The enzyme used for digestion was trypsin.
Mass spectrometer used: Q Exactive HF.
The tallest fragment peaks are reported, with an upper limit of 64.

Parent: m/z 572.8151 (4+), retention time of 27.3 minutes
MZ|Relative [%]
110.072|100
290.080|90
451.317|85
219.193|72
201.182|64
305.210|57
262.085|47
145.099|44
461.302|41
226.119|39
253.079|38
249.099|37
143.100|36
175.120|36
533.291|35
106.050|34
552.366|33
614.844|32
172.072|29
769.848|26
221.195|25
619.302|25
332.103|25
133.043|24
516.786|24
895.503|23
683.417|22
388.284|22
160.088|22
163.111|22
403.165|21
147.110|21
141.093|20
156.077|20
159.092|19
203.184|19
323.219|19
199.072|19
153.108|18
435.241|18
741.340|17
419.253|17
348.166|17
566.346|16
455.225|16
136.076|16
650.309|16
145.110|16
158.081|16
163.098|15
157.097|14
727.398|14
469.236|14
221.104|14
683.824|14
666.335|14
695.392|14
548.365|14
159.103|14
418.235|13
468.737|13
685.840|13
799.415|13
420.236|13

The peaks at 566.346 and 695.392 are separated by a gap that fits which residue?
A residue mass of 129.043, that of glutamate (E), matches the observed gap of 129.046.

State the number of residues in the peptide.
14 residues long.

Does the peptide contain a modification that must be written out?
Reportable modification: yes; carbamidomethylation on C1, an iTRAQ 8-plex tag on K4 and an iTRAQ 8-plex tag on K14.

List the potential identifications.
C(cam)EIK(itraq8)PQPVHSLEDK(itraq8)
Certainty: 0.99

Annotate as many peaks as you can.
imm. H at 110.072, a1 at 133.043, a2 at 262.085, b2 at 290.080, tag ion at 305.210, b3 at 403.165, b4++ at 418.235, y1 at 451.317, y6++ at 516.786, y2 at 566.346, y8++ at 614.844, y3 at 695.392, y10++ at 727.398, y5 at 895.503

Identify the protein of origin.
Integrin beta (C7M84_015801, A0A3R7QFX7), residues 661 to 674 (not unique: other genes encoding it, 1).